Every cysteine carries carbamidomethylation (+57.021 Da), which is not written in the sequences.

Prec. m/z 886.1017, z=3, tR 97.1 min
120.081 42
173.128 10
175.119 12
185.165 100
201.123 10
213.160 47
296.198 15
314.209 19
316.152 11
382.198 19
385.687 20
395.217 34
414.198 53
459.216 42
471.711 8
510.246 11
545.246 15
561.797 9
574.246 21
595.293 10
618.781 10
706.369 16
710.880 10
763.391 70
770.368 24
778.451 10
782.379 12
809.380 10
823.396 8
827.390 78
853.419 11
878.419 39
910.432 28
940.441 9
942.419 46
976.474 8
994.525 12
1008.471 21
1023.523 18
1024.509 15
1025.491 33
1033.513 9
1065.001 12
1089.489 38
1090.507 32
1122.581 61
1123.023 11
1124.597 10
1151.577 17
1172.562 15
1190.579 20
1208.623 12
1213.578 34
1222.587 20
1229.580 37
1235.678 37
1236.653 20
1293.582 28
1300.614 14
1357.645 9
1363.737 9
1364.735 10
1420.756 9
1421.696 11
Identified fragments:
mz,ion
175.119,y1 +R
459.216,y3 +HM(+15.99)
574.246,y4 +D
770.368,y6 +PV
385.687,y6++
827.390,y7 +G
414.198,y7++
942.419,y8 +D
471.711,y8++
1089.489,y9 +F
545.246,y9++
618.781,y10++ +F
1293.582,y11 +G
1008.471,y17++
1065.001,y18++ +L
1222.587,y21++ +TVD
213.160,b2 +IV
314.209,b3 +T
778.451,b7
994.525,b9 +TD
1122.581,b10 +Q
561.797,b10++
1235.678,b11 +I
1363.737,b12 +Q
1420.756,b13 +G
710.880,b13++
395.217,y3-CH4SO
510.246,y4-CH4SO
706.369,y6-CH4SO
763.391,y7-CH4SO
809.380,y7-H2O
382.198,y7-CH4SO++
878.419,y8-CH4SO
1025.491,y9-CH4SO
1172.562,y10-CH4SO
1229.580,y11-CH4SO
1357.645,y12-CH4SO
1190.579,y21-CH4SO++
1213.578,y21-H2O++
296.198,b3-H2O
1033.513,b19-NH3++
185.165,a2
173.128,int. VT-CO
201.123,int. VT
316.152,int. TVD
120.081,immonium F
1364.735,b12 M+1
Interpretation: IVTVDLHTDQIQGFFDGPVDHM(+15.99)R
Estimated probability: 99%
Molecular formula: C117H178N32O37S; Theoretical neutral mass: 2655.2751 Da; Mass error: +3.1 ppm; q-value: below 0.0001; Taxon: Mycobacterium tuberculosis; Observed mass: 2655.283 Da; Order taken from the database: I1-V2, V4-D5, T8-D9, P18-V19, H21-M22

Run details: Sample organism: Mycobacterium tuberculosis H37Rv. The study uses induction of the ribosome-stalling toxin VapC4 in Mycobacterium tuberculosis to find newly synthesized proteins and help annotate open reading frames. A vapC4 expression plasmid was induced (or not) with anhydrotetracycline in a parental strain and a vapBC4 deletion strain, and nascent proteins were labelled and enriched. Protease: trypsin. Note that the instrument was Orbitrap Eclipse.